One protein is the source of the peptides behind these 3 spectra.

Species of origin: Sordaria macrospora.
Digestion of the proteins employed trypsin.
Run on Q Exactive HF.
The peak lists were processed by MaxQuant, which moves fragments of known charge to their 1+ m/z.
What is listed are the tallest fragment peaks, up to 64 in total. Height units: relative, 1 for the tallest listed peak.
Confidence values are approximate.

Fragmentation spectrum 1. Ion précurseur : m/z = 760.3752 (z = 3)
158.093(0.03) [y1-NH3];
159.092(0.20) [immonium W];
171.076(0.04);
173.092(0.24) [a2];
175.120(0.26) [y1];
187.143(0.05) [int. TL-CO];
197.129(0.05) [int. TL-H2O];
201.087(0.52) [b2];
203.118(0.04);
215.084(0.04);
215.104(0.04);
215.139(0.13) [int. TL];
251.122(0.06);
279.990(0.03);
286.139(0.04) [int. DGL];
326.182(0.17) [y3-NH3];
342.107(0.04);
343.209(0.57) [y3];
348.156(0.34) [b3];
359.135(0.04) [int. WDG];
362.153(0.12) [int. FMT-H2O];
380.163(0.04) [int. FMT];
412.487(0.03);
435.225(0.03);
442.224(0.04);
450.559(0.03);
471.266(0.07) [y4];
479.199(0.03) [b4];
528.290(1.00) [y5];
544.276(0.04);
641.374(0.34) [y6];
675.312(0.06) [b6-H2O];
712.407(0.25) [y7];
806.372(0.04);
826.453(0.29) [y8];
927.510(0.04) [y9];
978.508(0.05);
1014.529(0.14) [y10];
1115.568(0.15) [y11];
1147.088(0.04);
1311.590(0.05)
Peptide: AEFMTLWDGLTSTNALGQPAR 99%

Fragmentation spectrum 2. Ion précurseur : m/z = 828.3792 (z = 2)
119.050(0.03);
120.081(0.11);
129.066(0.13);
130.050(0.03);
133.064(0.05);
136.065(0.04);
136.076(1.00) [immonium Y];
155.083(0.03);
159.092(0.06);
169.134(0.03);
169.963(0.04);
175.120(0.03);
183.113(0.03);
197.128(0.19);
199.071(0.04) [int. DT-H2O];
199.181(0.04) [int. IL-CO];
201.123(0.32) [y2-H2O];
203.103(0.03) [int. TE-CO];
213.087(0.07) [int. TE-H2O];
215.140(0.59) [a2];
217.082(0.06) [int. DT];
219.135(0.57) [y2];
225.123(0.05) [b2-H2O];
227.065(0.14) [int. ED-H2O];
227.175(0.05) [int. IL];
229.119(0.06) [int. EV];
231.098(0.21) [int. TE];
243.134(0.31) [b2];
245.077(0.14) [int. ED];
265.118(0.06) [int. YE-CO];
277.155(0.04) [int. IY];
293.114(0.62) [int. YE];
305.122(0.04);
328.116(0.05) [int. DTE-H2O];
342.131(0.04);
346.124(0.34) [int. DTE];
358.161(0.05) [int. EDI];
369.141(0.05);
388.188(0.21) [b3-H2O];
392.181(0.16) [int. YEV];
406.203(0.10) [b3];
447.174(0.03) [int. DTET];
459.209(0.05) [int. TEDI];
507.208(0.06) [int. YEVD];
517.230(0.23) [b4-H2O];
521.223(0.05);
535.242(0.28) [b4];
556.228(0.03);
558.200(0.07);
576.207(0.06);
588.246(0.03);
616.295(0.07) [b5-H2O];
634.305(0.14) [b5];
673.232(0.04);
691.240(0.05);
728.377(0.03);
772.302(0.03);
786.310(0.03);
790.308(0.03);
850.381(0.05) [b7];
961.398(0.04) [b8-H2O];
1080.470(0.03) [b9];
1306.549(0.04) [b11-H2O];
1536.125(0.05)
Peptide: EIYEVDTETEDILS 99%

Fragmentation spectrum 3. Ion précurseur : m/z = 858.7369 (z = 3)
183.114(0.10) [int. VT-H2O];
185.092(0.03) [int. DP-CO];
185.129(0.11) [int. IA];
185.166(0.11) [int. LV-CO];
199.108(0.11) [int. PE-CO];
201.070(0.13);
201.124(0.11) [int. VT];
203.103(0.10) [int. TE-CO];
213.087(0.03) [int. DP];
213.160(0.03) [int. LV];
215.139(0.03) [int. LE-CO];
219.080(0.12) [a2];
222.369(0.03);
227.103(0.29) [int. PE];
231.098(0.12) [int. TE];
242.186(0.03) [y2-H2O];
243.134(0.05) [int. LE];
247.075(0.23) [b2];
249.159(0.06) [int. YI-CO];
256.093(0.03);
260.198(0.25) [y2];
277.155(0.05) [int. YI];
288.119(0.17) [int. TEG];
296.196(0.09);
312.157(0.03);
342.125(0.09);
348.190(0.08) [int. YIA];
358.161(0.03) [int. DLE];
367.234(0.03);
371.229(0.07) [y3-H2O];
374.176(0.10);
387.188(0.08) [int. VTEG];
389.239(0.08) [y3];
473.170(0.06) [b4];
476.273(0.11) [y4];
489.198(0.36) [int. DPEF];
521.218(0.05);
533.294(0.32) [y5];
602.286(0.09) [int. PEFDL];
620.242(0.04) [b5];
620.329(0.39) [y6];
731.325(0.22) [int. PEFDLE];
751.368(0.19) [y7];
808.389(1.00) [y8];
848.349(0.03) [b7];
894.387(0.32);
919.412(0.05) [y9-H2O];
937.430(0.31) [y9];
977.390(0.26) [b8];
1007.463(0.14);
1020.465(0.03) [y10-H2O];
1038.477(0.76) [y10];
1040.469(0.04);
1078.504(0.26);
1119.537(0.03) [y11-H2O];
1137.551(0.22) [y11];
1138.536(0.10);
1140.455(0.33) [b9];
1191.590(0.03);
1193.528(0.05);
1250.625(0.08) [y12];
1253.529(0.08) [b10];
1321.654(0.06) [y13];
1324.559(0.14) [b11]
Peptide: MDPEFDLEYIALVTEGMSGSELK 99%

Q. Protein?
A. AAA+ ATPase domain-containing protein (SMACR_01825, A0A8S9A5U2).

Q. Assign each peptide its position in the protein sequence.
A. AEFMTLWDGLTSTNALGQPAR (241-261), MDPEFDLEYIALVTEGMSGSELK (309-331), EIYEVDTETEDILS (401-414).

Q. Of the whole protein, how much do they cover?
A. They cover 58 of 414 residues (14%).